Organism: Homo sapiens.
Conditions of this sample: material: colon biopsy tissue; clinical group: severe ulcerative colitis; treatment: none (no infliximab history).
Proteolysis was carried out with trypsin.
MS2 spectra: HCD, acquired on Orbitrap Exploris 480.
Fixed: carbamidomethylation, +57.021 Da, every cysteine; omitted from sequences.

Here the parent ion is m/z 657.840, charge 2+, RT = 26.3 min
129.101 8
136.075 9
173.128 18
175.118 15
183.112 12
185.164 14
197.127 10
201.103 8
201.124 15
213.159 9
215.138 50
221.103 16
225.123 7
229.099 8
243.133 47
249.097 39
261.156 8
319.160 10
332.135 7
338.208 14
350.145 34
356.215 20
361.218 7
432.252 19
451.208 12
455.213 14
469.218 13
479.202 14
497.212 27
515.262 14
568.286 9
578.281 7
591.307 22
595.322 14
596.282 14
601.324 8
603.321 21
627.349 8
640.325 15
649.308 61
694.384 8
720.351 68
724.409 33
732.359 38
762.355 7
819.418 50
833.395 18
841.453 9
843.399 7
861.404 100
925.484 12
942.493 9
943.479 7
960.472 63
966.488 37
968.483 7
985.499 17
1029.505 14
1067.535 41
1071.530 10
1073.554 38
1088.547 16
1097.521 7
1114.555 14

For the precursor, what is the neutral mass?
Take the m/z, subtract 1.00728, multiply what remains by 2, and you get 1313.665 Da.

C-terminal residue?
Lysine [K].

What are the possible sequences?
1. VTEGSFVYK[Carbamyl]GGK | good, 90%

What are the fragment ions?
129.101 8 y1-H2O
136.075 9 imm Y
173.128 18 a2
175.118 15 unassigned
183.112 12 b2-H2O
185.164 14 unassigned
197.127 10 unassigned
201.103 8 unassigned
201.124 15 b2
213.159 9 unassigned
215.138 50 unassigned
221.103 16 unassigned
225.123 7 unassigned
229.099 8 unassigned
243.133 47 unassigned
249.097 39 unassigned
261.156 8 y3
319.160 10 unassigned
332.135 7 unassigned
338.208 14 unassigned
350.145 34 unassigned
356.215 20 unassigned
361.218 7 unassigned
432.252 19 y4
451.208 12 unassigned
455.213 14 unassigned
469.218 13 unassigned
479.202 14 unassigned
497.212 27 unassigned
515.262 14 unassigned
568.286 9 unassigned
578.281 7 unassigned
591.307 22 unassigned
595.322 14 y5
596.282 14 unassigned
601.324 8 unassigned
603.321 21 unassigned
627.349 8 unassigned
640.325 15 unassigned
649.308 61 unassigned
694.384 8 y6
720.351 68 b7
724.409 33 unassigned
732.359 38 unassigned
762.355 7 unassigned
819.418 50 unassigned
833.395 18 unassigned
841.453 9 y7
843.399 7 unassigned
861.404 100 unassigned
925.484 12 unassigned
942.493 9 unassigned
943.479 7 unassigned
960.472 63 unassigned
966.488 37 unassigned
968.483 7 y9-NH3
985.499 17 y9
1029.505 14 unassigned
1067.535 41 unassigned
1071.530 10 unassigned
1073.554 38 unassigned
1088.547 16 unassigned
1097.521 7 y10-NH3
1114.555 14 y10

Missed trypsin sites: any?
The peptide contains none.